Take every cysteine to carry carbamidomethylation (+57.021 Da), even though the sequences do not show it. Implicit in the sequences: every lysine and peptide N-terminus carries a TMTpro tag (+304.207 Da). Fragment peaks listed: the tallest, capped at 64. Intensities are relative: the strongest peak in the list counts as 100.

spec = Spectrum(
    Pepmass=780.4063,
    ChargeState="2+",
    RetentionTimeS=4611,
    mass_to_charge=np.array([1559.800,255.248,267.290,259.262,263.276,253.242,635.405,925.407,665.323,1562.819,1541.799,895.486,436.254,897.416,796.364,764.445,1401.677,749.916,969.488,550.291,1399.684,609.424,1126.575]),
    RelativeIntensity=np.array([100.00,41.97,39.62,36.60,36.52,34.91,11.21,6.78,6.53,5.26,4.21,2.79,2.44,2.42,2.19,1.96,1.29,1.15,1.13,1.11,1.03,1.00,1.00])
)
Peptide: MNDMEPSK
Probability correct: 90%
Modifications: only the fixed ones | Chemical formula: C53[13C]14H112N12[15N]4O21S2 | Monoisotopic mass: 1558.7980 Da | Precursor mass error: +0.0 ppm | Explained intensity: 40% | Bonds covered: 5 of 7 | Species: Cricetulus griseus | Neutral mass: 1558.798 Da
Fragment matches: {"b1": 436.254, "b2": 550.291, "y3": 635.405, "b3": 665.323, "y4": 764.445, "b4": 796.364, "y5": 895.486, "a5": 897.416, "b5": 925.407, "parent": 1559.800}

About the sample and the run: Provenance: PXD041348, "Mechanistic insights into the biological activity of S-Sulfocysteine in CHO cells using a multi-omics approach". The sample was prepared from Cricetulus griseus. The study examines how S-sulfocysteine, a cysteine derivative used in feeds, is taken up and metabolized by antibody-producing CHO-K1 GS cells during a fed-batch process. Cells fed cysteine or S-sulfocysteine were sampled over culture days for metabolomics and TMT-based proteomics. These runs are high-pH fractions of one TMT-multiplexed day-10 proteome sample. Sample conditions: run type: fraction series; strain: CHO-K1 GS; material: cells; extract: tryptic peptides, high pH reversed-phase fraction; fraction: fraction 2. The digest was prepared with trypsin. Source instrument: timsTOF Pro.